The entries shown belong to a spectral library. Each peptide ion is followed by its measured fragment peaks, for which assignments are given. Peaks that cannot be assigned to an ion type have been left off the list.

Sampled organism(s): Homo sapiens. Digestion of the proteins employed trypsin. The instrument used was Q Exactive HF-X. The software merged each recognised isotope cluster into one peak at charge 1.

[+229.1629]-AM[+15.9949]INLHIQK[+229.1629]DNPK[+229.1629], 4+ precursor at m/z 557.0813
110.072=100 imm. H
230.171=60 whole tag
273.213=8 a1
301.208=17 b1
376.277=25 y1
384.245=11 b2-64
448.244=11 b2
473.330=37 y2
497.329=9 b3-64
561.328=6 b3
587.373=15 y3
601.353=7 int. QK[+229.1629]D
611.373=44 b4-64
675.372=22 b4
702.401=9 y4
724.458=32 b5-64
760.460=5 a5
788.456=18 b5
861.517=16 b6-64
925.515=4 b6
1059.661=17 y5
1170.694=15 y6-17
1187.718=51 y6
1300.802=57 y7
1437.861=21 y8
1574.944=5 b10-64
1688.985=4 b11-64
Confidence: almost certain

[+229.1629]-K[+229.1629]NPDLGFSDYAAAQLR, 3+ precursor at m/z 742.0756
101.071=5 imm. Q
120.081=11 imm. F
136.076=15 imm. Y
158.093=7 y1-17
175.120=22 y1
213.088=4 int. PD
230.171=48 whole tag
271.176=5 y2-17
487.301=4 y4
542.337=17 b6^2+
558.338=7 y5
559.435=10 a1
587.430=10 b1
629.375=8 y6
673.478=12 a2
701.474=20 b2
792.439=25 y7
798.528=3 b3
907.466=6 y8
913.554=100 b4
994.498=5 y9
998.644=3 a5
1026.638=11 b5
1141.568=4 y10
1198.589=13 y11
1202.734=10 a7
1230.730=7 b7
1311.674=15 y12
1317.761=3 b8
1415.775=3 b9-17
1432.789=38 b9
1523.752=6 y14
1567.858=3 a10
1595.852=10 b10
1666.891=10 b11
Confidence: almost certain

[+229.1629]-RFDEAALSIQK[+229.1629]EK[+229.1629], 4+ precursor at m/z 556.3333
101.071=4 imm. Q
102.055=7 imm. E
120.081=10 imm. F
173.129=7 int. LS-28
193.640=5 b1^2+
201.124=4 int. LS
230.171=78 whole tag
376.277=27 y1
505.320=14 y2
631.342=9 b3-17
648.368=100 b3
749.416=13 a4
760.386=11 b4-17
777.411=27 b4
820.454=7 a5
831.422=9 b5-17
848.447=22 b5
891.491=19 a6
902.460=8 b6-17
919.485=41 b6
973.610=9 y4-17
990.638=21 y4
1004.575=12 a7
1032.570=16 b7
1091.607=9 a8
1101.592=19 b8-18
1103.722=13 y5
1119.603=24 b8
1190.754=41 y6
1204.692=5 a9
1232.686=5 b9
1303.839=13 y7
1374.877=9 y8
1445.913=6 y9
1574.956=8 y10
Confidence: almost certain

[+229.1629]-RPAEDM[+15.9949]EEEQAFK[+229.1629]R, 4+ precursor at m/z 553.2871
101.071=9 imm. Q
102.055=31 imm. E
112.087=8 imm. R-17
120.081=16 imm. F
175.119=36 y1
193.640=8 b1^2+
230.171=50 whole tag
515.352=13 y2-17
537.336=26 b3-17
655.411=31 a4
662.421=12 y3-17
666.381=7 b4-17
683.406=17 b4
733.456=7 y4-17
750.485=8 y4
770.438=58 a5
781.407=13 b5-17
798.433=100 b5
878.543=37 y5
881.470=9 b6-64
1007.588=30 y6
1010.513=25 b7-64
1118.616=7 y7-18
1136.630=36 y7
1139.557=35 b8-64
1203.553=8 b8
1247.661=23 y8-18
1265.674=28 y8
1268.598=31 b9-64
1332.596=7 b9
1348.710=49 y9-64
1396.658=17 b10-64
1463.737=20 y10-64
1467.695=8 b11-64
1592.779=8 y11-64
Confidence: almost certain